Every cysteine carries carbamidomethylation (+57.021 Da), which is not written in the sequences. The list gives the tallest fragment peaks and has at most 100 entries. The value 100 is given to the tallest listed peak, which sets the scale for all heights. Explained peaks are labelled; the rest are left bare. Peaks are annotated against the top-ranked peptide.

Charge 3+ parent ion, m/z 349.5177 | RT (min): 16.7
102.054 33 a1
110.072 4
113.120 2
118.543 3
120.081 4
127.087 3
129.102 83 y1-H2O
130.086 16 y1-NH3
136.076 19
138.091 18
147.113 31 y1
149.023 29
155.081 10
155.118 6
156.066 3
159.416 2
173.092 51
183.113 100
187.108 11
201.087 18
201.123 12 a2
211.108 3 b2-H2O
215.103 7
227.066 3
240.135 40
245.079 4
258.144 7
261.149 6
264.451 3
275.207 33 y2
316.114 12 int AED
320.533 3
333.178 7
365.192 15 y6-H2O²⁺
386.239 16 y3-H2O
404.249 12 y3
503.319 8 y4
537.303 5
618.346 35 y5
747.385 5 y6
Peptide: EVAEDVEKK (prob. 99%)
Calculated monoisotopic mass: 1045.5292 Da | Explained intensity: 46% | Bonds covered: 6 of 8 | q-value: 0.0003

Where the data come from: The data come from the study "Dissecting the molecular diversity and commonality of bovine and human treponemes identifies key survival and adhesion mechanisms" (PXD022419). The sample: material: cell pellet. The protease here was trypsin. Instrument: Q Exactive.